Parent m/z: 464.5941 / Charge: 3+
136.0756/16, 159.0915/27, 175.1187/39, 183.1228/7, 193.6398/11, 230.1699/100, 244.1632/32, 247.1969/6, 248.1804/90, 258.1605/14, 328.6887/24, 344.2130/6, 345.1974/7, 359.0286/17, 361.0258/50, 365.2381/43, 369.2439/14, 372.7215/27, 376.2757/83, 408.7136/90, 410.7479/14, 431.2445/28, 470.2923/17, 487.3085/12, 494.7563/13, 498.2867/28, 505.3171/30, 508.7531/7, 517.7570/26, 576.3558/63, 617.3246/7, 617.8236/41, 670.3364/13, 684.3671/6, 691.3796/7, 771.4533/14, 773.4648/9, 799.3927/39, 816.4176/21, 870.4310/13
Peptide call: (+229.16)-REWDAEK(+229.16) (0.99)
Chemical formula: C56[13C]8H100N14[15N]2O18
Error: -0.4 ppm
Explained intensity: 50%
Bond coverage: 6 of 6
Protein: Coiled-coil domain-containing protein 9 (CCDC9, Q9Y3X0)
Taxon: Homo sapiens
Measured neutral mass: 1390.760 Da
Interpreted peaks: 376.2757 = y1, 505.3171 = y2, 576.3558 = y3, 691.3796 = y4, 193.6398 = b1^2+, 258.1605 = b2^2+, 816.4176 = b4, 408.7136 = b4^2+, 508.7531 = b6^2+, 487.3085 = y2-H2O, 498.2867 = b2-NH3, 684.3671 = b3-NH3, 799.3927 = b4-NH3, 870.4310 = b5-NH3, 159.0915 = Imm-W, 230.1699 = intact tag

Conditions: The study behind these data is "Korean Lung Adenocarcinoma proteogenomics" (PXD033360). Material from Homo sapiens was analysed. enzyme=trypsin. Mass spectrometer: Q Exactive. Fragmentation method: HCD.